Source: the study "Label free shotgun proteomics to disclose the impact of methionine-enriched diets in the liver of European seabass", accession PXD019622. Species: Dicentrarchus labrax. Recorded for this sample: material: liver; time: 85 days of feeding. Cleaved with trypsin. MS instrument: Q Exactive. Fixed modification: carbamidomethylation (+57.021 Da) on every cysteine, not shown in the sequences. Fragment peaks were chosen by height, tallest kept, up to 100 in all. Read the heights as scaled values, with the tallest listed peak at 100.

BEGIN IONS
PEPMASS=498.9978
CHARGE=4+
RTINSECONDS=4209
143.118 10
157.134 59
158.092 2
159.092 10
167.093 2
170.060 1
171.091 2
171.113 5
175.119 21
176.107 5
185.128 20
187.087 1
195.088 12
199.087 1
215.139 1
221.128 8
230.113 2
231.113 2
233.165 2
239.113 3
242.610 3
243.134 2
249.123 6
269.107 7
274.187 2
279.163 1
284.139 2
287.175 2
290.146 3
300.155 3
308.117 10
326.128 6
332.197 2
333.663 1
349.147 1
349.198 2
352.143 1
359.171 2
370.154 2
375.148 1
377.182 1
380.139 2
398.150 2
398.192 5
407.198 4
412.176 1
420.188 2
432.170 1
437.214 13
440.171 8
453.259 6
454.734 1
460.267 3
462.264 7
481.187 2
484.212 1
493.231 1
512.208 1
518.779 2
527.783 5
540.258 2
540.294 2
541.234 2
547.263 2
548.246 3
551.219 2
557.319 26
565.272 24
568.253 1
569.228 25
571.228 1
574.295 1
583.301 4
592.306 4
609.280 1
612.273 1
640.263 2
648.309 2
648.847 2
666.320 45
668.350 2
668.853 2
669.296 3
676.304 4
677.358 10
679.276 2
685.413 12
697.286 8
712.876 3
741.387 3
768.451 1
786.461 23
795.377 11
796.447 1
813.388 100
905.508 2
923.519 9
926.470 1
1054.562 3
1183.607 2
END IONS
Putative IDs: {"HGMWGAGLEMHTKPWVR": 0.99}
Precursor mass error: +0.5 ppm
Peak assignments:
mz,ion
158.092,y_1-NH3
159.092,W immonium
167.093,a_2
175.119,y_1
195.088,b_2
274.187,y_2
279.163,y_4²⁺
300.155,internal GLE
308.117,b_3-H2O
326.128,b_3
349.147,b_7²⁺
352.143,internal MHT-H2O
370.154,internal MHT
375.148,internal GMW
380.139,internal EMH-H2O
398.150,internal EMH
432.170,internal GMWG
453.259,y_7-H2O²⁺
460.267,y_3
462.264,y_7²⁺
484.212,a_4
512.208,b_4
518.779,y_8-H2O²⁺
527.783,y_8²⁺
540.294,y_4-NH3
541.234,a_5
551.219,b_5-H2O
557.319,y_4
569.228,b_5
583.301,y_9-H2O²⁺
592.306,y_9²⁺
612.273,a_6
640.263,b_6
648.847,y_10²⁺
668.350,y_11-H2O²⁺
668.853,y_11-H2O²⁺+i
669.296,a_7
677.358,y_11²⁺
679.276,b_7-H2O
685.413,y_5
697.286,b_7
712.876,y_12²⁺
741.387,y_13²⁺
768.451,y_6-H2O
786.461,y_6
905.508,y_7-H2O
923.519,y_7
1054.562,y_8
1183.607,y_9